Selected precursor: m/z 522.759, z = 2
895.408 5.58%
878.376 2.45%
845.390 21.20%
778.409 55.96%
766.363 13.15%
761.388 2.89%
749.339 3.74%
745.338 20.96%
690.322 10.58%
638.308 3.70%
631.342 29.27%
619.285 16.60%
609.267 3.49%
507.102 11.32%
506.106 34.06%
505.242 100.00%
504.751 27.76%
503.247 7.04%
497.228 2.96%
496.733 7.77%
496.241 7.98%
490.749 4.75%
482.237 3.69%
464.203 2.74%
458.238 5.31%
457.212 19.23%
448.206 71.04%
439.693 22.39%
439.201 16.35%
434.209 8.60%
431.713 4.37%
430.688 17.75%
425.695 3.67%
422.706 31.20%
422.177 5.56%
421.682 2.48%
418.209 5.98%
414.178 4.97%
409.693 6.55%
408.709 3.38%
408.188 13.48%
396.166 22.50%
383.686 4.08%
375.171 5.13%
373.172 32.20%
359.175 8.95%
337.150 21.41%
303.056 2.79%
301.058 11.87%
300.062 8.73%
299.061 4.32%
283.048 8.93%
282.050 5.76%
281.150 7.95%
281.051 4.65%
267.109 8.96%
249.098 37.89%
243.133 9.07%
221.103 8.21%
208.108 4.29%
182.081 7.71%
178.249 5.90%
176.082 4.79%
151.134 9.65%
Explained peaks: y2-H2O at 243.13 | b2-H2O at 249.10 | b2 at 267.11 | b6-H2O++ at 383.69 | b3-H2O at 396.17 | b3 at 414.18 | b7-H2O++ at 448.21 | b7++ at 457.21 | y7++ at 458.24 | y4 at 503.25 | y5 at 631.34 | b5-H2O at 638.31 | y6-NH3 at 761.39 | b6-H2O at 766.36 | y6 at 778.41 | b7-H2O at 895.41
Possible sequences:
* EHFKNQEL (0.99)
Modifications: none
Elemental formula: C46H69N13O15
Intensity explained: 34%
Backbone bonds with an ion: 5 of 7
Protein match: Importin-5 (IPO5, O00410)
Organism: Homo sapiens
Stretches of unproven order: N5-E7
Probably co-isolated: QPQANSHVY [z=2] - y1 at 182.08 | y2 at 281.15 | y3 at 418.21 | y4 at 505.24 | y5 at 619.29 | y6 at 690.32

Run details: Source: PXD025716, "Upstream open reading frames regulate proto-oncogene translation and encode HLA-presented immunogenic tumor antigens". organism=Homo sapiens. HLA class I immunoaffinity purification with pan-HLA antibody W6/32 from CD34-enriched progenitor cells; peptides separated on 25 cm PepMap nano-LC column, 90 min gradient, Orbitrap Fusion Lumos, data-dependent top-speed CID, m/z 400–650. Recorded for this sample: material: CD34-enriched hematopoietic progenitor cells from mobilized blood; clinical group: benign (no hematological malignancy); extract: HLA class I peptides (W6/32 immunoaffinity); method: nano-LC-MS/MS, Orbitrap Fusion Lumos, CID, positive. There was no protease digestion in this experiment. How were the ions fragmented? By CID.